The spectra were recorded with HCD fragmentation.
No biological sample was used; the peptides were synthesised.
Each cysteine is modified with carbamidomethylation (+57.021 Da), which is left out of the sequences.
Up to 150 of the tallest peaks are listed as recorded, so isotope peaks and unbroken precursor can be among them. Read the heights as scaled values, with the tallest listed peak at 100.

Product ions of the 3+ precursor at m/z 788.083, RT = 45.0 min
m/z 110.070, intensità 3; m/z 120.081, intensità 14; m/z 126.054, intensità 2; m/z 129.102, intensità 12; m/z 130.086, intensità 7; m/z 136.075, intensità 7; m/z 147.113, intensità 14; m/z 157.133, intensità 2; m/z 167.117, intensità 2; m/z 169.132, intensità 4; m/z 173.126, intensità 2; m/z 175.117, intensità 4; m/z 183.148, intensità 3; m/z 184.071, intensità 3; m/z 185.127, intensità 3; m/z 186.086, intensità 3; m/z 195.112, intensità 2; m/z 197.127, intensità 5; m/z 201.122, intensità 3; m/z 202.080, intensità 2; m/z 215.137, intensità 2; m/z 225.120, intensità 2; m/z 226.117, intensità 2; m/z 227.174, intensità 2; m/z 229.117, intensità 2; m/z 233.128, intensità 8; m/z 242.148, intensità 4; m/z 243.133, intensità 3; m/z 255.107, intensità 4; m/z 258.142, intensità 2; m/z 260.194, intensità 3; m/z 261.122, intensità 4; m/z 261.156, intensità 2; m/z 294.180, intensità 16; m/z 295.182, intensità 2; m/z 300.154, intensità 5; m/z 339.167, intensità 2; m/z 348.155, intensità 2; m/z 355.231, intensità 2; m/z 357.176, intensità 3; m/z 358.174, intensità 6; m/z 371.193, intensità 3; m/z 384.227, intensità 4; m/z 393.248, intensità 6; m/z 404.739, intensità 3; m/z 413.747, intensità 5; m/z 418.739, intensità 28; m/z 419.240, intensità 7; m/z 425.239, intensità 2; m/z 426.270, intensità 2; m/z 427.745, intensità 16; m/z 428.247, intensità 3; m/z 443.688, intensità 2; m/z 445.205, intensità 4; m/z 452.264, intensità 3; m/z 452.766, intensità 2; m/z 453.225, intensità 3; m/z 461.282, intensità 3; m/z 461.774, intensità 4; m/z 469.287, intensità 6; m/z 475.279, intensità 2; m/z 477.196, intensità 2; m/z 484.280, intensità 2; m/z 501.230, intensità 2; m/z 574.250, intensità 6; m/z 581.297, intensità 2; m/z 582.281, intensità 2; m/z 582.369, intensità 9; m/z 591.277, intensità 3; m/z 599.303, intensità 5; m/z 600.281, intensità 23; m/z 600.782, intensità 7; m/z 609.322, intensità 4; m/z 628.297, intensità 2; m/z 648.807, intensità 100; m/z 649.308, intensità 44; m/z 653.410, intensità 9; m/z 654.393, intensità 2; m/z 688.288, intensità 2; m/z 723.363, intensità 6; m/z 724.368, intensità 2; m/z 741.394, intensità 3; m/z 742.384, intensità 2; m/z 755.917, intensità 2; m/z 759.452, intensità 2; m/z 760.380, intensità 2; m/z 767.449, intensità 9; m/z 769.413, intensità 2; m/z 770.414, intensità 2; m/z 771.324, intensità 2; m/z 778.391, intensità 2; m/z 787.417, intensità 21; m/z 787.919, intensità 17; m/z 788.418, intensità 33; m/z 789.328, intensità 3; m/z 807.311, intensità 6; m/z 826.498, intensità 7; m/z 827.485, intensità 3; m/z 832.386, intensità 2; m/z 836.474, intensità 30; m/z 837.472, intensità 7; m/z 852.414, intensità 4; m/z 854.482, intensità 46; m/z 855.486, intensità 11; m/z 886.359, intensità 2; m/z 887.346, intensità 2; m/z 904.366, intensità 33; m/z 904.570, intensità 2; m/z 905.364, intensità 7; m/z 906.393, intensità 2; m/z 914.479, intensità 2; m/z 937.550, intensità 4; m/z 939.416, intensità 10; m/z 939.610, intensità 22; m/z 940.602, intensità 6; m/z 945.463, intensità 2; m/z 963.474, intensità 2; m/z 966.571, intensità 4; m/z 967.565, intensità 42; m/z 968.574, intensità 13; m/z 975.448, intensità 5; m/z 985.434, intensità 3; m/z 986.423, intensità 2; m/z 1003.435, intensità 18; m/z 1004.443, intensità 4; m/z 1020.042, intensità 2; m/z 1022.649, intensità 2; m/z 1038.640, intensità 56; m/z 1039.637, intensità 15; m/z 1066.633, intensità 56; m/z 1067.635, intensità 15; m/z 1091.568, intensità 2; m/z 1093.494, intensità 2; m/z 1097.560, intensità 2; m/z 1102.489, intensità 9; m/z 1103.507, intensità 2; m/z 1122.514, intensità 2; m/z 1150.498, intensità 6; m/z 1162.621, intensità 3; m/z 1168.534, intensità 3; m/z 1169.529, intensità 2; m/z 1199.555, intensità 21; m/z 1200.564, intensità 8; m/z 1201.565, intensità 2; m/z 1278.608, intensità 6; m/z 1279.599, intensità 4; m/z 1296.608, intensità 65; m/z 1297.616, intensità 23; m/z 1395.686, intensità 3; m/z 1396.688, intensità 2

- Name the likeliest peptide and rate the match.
  ARQILANSIVPPYSENTDVFK, firm

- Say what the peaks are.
  y11++ at 648.807; y11 at 1296.608; a10 at 1038.640; b10 at 1066.633; b8 at 854.482; y11++ isotope at 649.308; b9 at 967.565; b8-H2O at 836.474; b8-H2O++ at 418.739; y11 isotope at 1297.616; y10++ at 600.281; y10 at 1199.555; y2 at 294.180; b8++ at 427.745; b10 isotope at 1067.635; a10 isotope at 1039.637; imm F at 120.081; y1 at 147.113; b9 isotope at 968.574; y1-H2O at 129.102; b8 isotope at 855.486; b6 at 653.410; b5 at 582.369; b7 at 767.449; y9 at 1102.489; internal-PY-CO at 233.128; y10 isotope at 1200.564; imm Y at 136.075; b8-H2O++ isotope at 419.240; b8-H2O isotope at 837.472; y1-NH3 at 130.086; y10++ isotope at 600.782; y6 at 723.363; internal-PPY at 358.174; y3 at 393.248; internal-PPYSE at 574.250; y11-H2O at 1278.608; b4 at 469.287; y3++ at 197.127; y7 at 852.414; internal-PY at 261.122; internal-PPYS at 445.205; internal-QI at 242.148; b7++ at 384.227; y5 at 609.322; y10-H2O++ at 591.277; b4-NH3 at 452.264; internal-SI at 201.122; b8++ isotope at 428.247; y12 at 1395.686; internal-NS-H2O at 184.071; internal-AN at 186.086; internal-LA at 185.127; internal-QILA at 426.270; internal-PPYSEN at 688.288; internal-LA-CO at 157.133; internal-IL at 227.174; internal-PYS at 348.155; internal-NS at 202.080; y12 isotope at 1396.688; b9++ at 484.280; internal-PYSE at 477.196; y2 isotope at 295.182; internal-PP-CO at 167.117; b9-H2O++ at 475.279; y10 2nd isotope at 1201.565; internal-PP at 195.112; y6 isotope at 724.368; internal-SI-CO at 173.126; internal-QIL at 355.231; b14++ at 755.917

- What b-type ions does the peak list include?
  b4, b5, b6, b7, b8, b9, b10 and b14.

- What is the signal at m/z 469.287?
  m/z: 469.287 | Ion: b4 | Description: the first 4 residues (ARQI), charge 1+

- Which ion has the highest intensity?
  That peak, m/z 648.807, is y11++: the last 11 residues (PPYSENTDVFK), charge 2+.